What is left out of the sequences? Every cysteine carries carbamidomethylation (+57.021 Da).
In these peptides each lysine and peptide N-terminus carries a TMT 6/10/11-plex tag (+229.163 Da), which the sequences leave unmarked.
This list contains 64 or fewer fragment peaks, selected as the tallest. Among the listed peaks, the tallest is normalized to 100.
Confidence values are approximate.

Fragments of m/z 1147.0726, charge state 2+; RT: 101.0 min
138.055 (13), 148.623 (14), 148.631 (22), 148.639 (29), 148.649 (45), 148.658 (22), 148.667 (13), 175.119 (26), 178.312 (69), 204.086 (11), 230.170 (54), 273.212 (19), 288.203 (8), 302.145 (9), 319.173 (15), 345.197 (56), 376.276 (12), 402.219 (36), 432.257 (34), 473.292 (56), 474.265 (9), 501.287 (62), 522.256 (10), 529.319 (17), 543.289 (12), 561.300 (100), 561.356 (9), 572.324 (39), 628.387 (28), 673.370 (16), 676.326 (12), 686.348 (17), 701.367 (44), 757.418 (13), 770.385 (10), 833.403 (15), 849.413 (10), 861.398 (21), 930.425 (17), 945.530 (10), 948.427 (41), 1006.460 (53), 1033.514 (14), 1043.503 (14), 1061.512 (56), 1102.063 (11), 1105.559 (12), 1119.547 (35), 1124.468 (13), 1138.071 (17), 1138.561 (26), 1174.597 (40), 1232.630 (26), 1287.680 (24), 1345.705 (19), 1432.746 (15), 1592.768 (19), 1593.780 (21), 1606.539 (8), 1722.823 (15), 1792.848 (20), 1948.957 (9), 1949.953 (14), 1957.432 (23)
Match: DGVAECSLLLGCLDELGSR (0.99)
Formula: C92[13C]4H162N25[15N]O34S2 | Monoisotopic mass: 2292.1293 Da | Error: +0.6 ppm | Intensity explained: 69% | Precursor neutral mass: 2292.131 Da
Labelled peaks: 175.119: y1, 230.170: tag ion, 302.145: y3-NH3, 319.173: y3, 345.197: b1, 402.219: b2, 432.257: y4, 473.292: a3, 501.287: b3, 543.289: y5-H2O, 561.300: y5, 572.324: b4, 673.370: a5, 676.326: y6, 701.367: b5, 833.403: a6, 861.398: b6, 930.425: b7-H2O, 948.427: b7, 1006.460: y9, 1033.514: a8, 1043.503: b8-H2O, 1061.512: b8, 1119.547: y10, 1138.071: prec-H2O²⁺, 1138.561: prec-NH3²⁺, 1174.597: b9, 1232.630: y11, 1287.680: b10, 1345.705: y12, 1432.746: y13, 1592.768: y14, 1593.780: y14 13C, 1792.848: y16, 1948.957: y18, 1949.953: y18 13C

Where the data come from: Organism(s): Arabidopsis thaliana. The enzyme used for digestion was trypsin. Precursors were fragmented using HCD; instrument: Orbitrap Fusion Lumos.